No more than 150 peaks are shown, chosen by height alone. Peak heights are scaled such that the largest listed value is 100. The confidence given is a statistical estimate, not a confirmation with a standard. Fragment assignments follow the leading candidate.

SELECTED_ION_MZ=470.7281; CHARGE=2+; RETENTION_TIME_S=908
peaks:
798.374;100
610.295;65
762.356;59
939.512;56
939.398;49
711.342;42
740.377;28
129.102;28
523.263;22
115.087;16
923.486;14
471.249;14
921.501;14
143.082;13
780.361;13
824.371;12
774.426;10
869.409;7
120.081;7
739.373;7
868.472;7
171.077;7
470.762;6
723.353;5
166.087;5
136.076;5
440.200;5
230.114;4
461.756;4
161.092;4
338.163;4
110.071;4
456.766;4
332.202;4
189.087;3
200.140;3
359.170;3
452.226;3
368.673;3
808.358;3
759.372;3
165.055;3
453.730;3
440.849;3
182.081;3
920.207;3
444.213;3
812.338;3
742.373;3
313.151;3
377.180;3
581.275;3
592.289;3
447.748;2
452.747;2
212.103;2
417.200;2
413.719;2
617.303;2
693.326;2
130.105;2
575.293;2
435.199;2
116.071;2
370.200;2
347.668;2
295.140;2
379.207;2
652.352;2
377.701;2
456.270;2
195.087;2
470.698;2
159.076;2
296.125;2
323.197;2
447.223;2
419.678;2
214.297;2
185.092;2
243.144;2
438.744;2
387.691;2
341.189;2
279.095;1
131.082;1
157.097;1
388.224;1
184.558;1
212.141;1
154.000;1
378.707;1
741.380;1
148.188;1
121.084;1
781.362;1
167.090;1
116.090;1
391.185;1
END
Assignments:
y(1) +Y	182.081
y(2) +N	296.125
y(3) +R	452.226
y(4) +A	523.263
y(5) +S	610.295
y(6) +T	711.342
y(7) +S	798.374
y(8) +A	869.409
b(2) +AA	143.082
b(3) +S	230.114
b(8)	759.372
y(2)-17	279.095
y(3)-17	435.199
y(5)-18	592.289
y(6)-18	693.326
y(7)-18	780.361
b(3)-18	212.103
b(4)-18	313.151
a(2)	115.087
internal-AS-28	131.082
internal-AS	159.076
internal-ST-28	161.092
internal-ST-18	171.077
internal-ST	189.087
Imm-Y	136.076
a(2) isotope	116.090
y(7)-18 isotope	781.362
Hits:
- AASTSARNY (confident, 99%)
Mods: none | Theoretical neutral mass: 939.4410 Da | Matched intensity: 43% | Bond coverage: 8 of 8 | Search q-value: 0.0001 | From protein: Mitotic spindle assembly checkpoint protein MAD1 (MAD1L1, Q9Y6D9) | Residues: 88-96 | Species: Homo sapiens | Observed mass: 939.442 Da

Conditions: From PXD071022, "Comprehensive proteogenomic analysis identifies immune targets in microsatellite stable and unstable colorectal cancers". Sample origin: Homo sapiens. Sample details: material: primary tumor tissue (colon); clinical group: colorectal adenocarcinoma; extract: HLA class I peptides (W6/32 immunoprecipitation). No protease digestion was performed before the peptides were measured. The instrument used was Orbitrap Ascend.